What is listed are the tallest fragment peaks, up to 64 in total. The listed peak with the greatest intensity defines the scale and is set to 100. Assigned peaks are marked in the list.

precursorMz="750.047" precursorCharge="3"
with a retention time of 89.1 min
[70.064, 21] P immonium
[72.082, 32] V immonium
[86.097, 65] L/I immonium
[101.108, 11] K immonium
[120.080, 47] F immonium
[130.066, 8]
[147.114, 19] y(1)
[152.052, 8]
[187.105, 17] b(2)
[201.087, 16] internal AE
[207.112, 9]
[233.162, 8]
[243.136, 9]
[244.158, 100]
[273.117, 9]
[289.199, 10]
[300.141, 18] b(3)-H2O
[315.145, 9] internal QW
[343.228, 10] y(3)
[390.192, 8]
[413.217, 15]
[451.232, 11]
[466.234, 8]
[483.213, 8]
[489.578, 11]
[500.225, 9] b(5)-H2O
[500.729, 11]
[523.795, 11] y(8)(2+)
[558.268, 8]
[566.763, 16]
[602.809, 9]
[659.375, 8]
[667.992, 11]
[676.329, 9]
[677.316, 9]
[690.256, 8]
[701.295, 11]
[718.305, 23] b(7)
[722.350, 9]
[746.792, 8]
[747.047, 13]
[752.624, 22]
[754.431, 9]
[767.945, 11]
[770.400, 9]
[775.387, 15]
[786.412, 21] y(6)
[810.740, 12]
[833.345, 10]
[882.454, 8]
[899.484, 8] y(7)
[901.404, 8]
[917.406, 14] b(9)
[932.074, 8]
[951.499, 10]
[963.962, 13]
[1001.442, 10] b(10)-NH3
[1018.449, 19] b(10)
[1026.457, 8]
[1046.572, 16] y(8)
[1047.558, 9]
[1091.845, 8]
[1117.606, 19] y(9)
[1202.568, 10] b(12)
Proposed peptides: {"VSMAEAEAQTIAFLEQWVPK": "confident, 99%"}
Modifications: none
Elemental formula: C102H158N24O31S
Calculated monoisotopic mass: 2247.1246 Da
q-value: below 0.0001
Organism: Pseudomonas putida
Observed mass: 2247.119 Da
Order not fixed by the main ion series: V1-S2, M3-E7, A8-Q9, E15-W17, V18-P19

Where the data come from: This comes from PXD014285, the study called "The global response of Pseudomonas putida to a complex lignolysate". The sample analysed here came from Pseudomonas putida KT2440. The sample was digested using trypsin. Instrument of acquisition: 6550 iFunnel Q-TOF LC/MS.